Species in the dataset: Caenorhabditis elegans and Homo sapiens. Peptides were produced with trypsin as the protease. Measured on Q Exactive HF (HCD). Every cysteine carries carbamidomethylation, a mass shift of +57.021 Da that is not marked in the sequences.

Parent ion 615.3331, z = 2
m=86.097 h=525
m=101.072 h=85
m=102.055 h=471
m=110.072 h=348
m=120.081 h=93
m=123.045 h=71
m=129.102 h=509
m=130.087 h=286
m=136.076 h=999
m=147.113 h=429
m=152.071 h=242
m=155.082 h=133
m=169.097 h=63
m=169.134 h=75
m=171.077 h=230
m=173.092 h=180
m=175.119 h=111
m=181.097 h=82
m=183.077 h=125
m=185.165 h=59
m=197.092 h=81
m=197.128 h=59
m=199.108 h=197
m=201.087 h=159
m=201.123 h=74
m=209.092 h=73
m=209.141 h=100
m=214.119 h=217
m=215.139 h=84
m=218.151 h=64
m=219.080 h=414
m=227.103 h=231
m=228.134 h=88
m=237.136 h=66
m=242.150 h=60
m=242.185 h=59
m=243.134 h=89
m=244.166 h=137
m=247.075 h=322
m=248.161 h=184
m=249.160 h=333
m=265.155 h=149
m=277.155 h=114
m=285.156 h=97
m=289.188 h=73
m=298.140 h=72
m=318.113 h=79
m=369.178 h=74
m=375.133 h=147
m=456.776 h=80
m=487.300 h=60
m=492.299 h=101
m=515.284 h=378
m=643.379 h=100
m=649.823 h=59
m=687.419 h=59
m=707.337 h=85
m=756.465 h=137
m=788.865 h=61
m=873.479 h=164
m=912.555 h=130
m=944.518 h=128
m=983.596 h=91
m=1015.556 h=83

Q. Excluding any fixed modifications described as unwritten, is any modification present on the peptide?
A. Negative.

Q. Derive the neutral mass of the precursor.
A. 1228.652 Da, found by subtracting 1.00728 from the m/z and multiplying the difference by 2.

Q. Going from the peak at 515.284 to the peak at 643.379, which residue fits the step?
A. Gap: 128.095 | Match: lysine (K) | Residue mass: 128.095

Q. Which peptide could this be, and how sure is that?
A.
1. DMAGVLKPEAAK (secure)

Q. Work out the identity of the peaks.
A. 86.097: imm. L/I; 129.102: y1-18; 102.055: imm. E; 147.113: y1; 219.080: a2; 515.284: y5; 247.075: b2; 130.087: y1-17; 375.133: b4; 756.465: y7; 912.555: y9; 492.299: y10^2; 643.379: y6; 983.596: y10; 228.134: int AGV; 456.776: y9^2; 318.113: b3; 369.178: int PEAA; 201.123: y2-17; 289.188: y3; 298.140: int PEA; 218.151: y2

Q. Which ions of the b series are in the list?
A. b2, b3 and b4.

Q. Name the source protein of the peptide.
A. Pyruvate carboxylase 1 (pyc-1, O17732, Caenorhabditis elegans), residues 738 to 749.